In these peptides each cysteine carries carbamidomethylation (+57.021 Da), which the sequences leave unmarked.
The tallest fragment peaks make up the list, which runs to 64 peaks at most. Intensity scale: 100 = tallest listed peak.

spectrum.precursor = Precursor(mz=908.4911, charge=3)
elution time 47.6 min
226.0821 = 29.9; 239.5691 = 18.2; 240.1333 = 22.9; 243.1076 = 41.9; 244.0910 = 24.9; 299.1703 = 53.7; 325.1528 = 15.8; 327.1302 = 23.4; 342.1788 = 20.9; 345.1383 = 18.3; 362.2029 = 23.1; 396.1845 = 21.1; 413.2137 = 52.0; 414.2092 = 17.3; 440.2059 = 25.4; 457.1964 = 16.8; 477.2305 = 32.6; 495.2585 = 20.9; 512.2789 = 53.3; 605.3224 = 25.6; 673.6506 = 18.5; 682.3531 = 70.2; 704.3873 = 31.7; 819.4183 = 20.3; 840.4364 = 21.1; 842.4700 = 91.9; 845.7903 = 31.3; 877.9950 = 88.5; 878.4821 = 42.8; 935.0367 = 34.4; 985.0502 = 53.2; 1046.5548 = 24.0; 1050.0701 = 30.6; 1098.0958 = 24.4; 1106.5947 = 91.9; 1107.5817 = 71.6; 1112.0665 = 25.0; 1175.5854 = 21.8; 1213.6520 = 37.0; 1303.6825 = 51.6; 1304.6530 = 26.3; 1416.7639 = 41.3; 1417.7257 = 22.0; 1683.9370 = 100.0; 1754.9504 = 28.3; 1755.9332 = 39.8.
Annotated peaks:
m/z 362.2029: y3 +QSK
m/z 477.2305: y4 +D
m/z 605.3224: y5 +K
m/z 704.3873: y6 +V
m/z 819.4183: y7 +D
m/z 1046.5548: y9 +NL
m/z 1175.5854: y10 +E
m/z 1303.6825: y11 +K
m/z 1416.7639: y12 +I
m/z 1683.9370: y15 +PAV
m/z 842.4700: y15++
m/z 1754.9504: y16 +A
m/z 877.9950: y16++
m/z 985.0502: y18++ +TI
m/z 1106.5947: y20++ +NE
m/z 299.1703: b3 +AVQ
m/z 413.2137: b4 +N
m/z 512.2789: b5 +V
m/z 396.1845: b4-NH3
m/z 495.2585: b5-NH3
m/z 226.0821: internal-NE-H2O
m/z 240.1333: internal-APA
m/z 243.1076: internal-QN
m/z 244.0910: internal-NE
m/z 327.1302: internal-NET-H2O
m/z 342.1788: internal-VQN
m/z 345.1383: internal-NET
Rank 1: AVQNVNETIAPAVIKENLDVKDQSK
Probability correct: 99%
Competing matches: none
Modifications: none
Precursor mass error: +0.5 ppm
Share of listed intensity explained: 65%
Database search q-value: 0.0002
Protein match: Enolase (ASPBRDRAFT_129036, A0A1L9UGE4)
Location: 65-89
Observed mass: 2722.451 Da

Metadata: Sample organism: Aspergillus brasiliensis CBS 101740. Experimental condition: strain: CBS 101740; material: conidia; treatment: pulsed light; dose: 1.24 J/cm2. The protein sample was treated with trypsin for digestion. The instrument in this experiment was Q Exactive HF.